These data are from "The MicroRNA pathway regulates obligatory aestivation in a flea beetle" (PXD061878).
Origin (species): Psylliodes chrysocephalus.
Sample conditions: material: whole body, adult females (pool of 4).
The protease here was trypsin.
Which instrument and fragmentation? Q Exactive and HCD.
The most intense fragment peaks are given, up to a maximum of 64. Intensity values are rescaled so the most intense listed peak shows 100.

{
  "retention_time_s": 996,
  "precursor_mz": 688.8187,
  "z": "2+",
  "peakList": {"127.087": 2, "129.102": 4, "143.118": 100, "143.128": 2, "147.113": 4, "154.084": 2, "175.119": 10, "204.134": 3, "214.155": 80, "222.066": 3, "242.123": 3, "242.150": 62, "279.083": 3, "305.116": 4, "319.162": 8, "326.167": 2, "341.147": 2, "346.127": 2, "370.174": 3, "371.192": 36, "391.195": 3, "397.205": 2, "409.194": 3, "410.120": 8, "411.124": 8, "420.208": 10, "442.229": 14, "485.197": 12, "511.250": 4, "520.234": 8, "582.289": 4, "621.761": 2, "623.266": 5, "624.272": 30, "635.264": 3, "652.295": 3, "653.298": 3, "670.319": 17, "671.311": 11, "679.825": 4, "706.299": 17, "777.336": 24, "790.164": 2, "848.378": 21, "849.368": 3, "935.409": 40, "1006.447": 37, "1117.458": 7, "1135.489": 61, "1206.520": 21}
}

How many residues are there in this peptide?
Its length is 13 residues.

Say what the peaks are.
m/z 175.12: y_1
m/z 391.20: y_3
m/z 520.23: y_4
m/z 635.26: y_5
m/z 706.30: y_6
m/z 777.34: y_7
m/z 848.38: y_8
m/z 935.41: y_9
m/z 1006.45: y_10
m/z 1135.49: y_11
m/z 1206.52: y_12
m/z 242.15: b_2
m/z 371.19: b_3
m/z 442.23: b_4
m/z 511.25: b_5-H2O
m/z 582.29: b_6-H2O
m/z 143.12: a_1
m/z 214.16: a_2
m/z 346.13: internal ESE

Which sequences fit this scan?
[+57.0215]-LAEASAAADESER (fairly high, 85%)

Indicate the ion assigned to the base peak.
The identity of the m/z 143.118 peak is a_1: the first residue (L), charge 1+, minus CO.